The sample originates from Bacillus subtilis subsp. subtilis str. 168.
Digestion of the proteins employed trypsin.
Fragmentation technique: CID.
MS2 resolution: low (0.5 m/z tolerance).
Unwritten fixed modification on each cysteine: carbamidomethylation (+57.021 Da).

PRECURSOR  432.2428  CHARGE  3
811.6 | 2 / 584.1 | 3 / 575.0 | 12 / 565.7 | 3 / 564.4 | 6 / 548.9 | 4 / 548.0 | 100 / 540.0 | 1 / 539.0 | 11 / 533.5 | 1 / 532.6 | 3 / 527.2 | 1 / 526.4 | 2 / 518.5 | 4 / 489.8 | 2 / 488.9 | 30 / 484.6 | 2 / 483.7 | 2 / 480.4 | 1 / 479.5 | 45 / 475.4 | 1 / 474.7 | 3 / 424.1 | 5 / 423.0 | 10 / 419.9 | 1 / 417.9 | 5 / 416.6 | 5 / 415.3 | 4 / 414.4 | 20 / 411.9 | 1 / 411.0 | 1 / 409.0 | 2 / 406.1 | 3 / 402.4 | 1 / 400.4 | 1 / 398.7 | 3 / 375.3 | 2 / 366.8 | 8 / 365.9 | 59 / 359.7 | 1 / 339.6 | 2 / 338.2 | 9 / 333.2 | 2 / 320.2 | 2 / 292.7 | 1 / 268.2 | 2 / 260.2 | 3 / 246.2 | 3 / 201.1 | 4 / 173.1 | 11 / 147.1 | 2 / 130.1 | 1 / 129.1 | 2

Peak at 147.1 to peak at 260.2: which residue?
The two peaks differ by 113.1; this matches leucine or isoleucine (L/I), residue mass 113.1.

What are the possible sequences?
TVHPESREVLK (99%)

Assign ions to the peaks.
mz,ion
147.1,y1
173.1,a2
201.1,b2
260.2,y2
338.2,b3
365.9,y9^3+
398.7,y10^3+
479.5,y8^2+
518.5,b9^2+
539.0,y9-H2O^2+
548.0,y9^2+
564.4,b5
575.0,b10^2+

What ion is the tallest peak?
mz=548.0; ion=y9^2+; description=the last 9 residues (HPESREVLK), charge 2+

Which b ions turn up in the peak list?
b2, b3, b5, b9 and b10.

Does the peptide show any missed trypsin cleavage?
Yes, 1: after R7.

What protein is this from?
Probable glycine dehydrogenase (decarboxylating) subunit 1 (gcvPA, P54376), residues 163 to 173.